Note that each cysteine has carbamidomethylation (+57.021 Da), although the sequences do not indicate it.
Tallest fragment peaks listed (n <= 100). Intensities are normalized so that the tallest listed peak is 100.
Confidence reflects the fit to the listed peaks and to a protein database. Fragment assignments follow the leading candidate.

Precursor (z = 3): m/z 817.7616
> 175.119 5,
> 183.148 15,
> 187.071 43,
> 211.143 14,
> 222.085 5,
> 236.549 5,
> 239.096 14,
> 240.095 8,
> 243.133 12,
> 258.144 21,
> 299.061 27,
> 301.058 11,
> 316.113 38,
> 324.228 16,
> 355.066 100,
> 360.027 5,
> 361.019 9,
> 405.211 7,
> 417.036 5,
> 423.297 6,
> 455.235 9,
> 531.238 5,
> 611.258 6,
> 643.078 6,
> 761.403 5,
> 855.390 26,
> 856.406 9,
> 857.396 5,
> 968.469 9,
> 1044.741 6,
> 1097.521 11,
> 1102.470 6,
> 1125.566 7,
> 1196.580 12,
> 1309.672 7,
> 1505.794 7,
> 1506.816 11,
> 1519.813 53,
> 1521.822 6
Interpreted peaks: none made
Best match: none found
Measured neutral mass: 2450.263 Da

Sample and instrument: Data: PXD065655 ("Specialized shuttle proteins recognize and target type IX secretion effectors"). Taxon: Flavobacterium johnsoniae. Sample conditions: strain: CJ1827 (streptomycin-resistant derivative of ATCC 17061); material: cell lysate; medium: Casitone Yeast Extract (CYE); extract: anti-GFP co-immunoprecipitation after DSSO cross-linking. Peptides were generated by digestion with trypsin. The peptides were measured on Q Exactive Plus. Fragment m/z values are singly charged equivalents where a charge could be assigned, and as recorded otherwise.